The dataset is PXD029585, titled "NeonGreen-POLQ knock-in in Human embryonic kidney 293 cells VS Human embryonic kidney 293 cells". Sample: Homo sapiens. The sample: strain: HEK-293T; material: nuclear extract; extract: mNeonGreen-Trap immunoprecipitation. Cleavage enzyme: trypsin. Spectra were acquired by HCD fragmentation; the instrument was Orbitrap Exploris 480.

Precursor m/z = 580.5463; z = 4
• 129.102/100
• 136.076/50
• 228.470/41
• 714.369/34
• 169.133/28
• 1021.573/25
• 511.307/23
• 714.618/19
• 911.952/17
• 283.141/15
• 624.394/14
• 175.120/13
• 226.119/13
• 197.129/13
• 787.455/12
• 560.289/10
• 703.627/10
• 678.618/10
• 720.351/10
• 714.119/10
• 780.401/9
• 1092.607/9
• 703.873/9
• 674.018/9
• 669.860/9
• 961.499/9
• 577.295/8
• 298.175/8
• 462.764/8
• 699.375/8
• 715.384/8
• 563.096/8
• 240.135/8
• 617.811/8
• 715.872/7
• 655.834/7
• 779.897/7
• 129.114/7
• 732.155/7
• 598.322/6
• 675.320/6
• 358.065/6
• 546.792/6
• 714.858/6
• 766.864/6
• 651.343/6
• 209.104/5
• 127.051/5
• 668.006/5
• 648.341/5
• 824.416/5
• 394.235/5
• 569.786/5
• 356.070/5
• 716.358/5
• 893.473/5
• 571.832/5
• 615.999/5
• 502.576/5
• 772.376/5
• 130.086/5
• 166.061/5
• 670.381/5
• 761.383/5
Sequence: GDKPVTYEEAHAPHYIAHRK, 99%
PTMs: none
Monoisotopic mass: 2318.1556 Da
Mass error: +0.2 ppm
Bond coverage: 11 of 19
Source protein: Small ribosomal subunit protein uS3m (MRPS24, Q96EL2)
Location: 47-66
Taxon: Homo sapiens
Order not fixed by the main ion series: G1-P4, E9-H11, A17-K20
Fragment matches: y1-H2O 129.102, imm R 129.114, y1-NH3 130.086, imm Y 136.076, b5-H2O^2 240.135, b3-H2O 283.141, PVT internal 298.175, y6^2 394.235, y7^2 462.764, y4 511.307, b6 598.322, y5 624.394, y12^2 715.384, b7 761.383, b14^2 766.864, y13^2 779.897, y13^2 isotope 780.401, y6 787.455, y15^2 911.952, y16^2 961.499, y8 1021.573, y9 1092.607